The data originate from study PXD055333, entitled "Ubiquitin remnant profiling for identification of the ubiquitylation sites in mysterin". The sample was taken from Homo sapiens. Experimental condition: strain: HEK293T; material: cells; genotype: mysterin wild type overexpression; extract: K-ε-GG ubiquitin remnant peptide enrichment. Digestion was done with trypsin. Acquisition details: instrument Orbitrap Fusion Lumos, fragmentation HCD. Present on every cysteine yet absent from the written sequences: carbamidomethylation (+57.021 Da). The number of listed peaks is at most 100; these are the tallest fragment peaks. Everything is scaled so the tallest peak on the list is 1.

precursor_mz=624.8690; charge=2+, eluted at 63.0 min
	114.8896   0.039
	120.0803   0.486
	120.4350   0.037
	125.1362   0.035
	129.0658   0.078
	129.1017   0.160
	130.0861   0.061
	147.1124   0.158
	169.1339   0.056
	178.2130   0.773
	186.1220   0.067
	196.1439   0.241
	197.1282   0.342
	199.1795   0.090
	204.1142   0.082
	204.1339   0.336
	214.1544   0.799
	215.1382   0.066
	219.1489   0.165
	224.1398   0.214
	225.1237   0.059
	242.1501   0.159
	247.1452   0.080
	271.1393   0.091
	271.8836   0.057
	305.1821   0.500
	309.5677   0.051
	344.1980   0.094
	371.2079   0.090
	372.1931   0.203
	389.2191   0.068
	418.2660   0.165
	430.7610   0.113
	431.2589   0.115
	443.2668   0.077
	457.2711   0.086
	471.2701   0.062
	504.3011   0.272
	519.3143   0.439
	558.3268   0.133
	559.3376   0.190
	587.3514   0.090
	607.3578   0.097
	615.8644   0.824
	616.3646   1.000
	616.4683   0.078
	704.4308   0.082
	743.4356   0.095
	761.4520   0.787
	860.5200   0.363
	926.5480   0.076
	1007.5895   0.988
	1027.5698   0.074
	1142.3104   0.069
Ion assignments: [(120.0803, "Imm-F"), (129.1017, "y1-H2O"), (130.0861, "y1-NH3"), (147.1124, "y1"), (186.1220, "y2-H2O"), (197.1282, "internal TL-H2O"), (204.1339, "y2"), (214.1544, "a2"), (215.1382, "internal TL"), (219.1489, "internal FV-CO"), (224.1398, "b2-H2O"), (225.1237, "b2-NH3"), (242.1501, "b2"), (247.1452, "internal FV"), (305.1821, "y3"), (371.2079, "b3-H2O"), (372.1931, "b3-NH3"), (389.2191, "b3"), (418.2660, "y4"), (430.7610, "y7^2"), (431.2589, "y7^2 iso1"), (504.3011, "y8^2"), (519.3143, "y5"), (558.3268, "internal K[GG]TLT"), (615.8644, "p-H2O^2"), (616.3646, "p-H2O^2 iso1"), (743.4356, "y6-H2O"), (761.4520, "y6"), (860.5200, "y7"), (926.5480, "b7-H2O"), (1007.5895, "y8")]
Suggested sequence: QIFVK[GG]TLTGK - high, 99%
Modified residues: a diglycine remnant of ubiquitin on K5
Formula: C57H97N15O16
Theoretical neutral mass: 1247.7238 Da
Observed mass: 1247.723 Da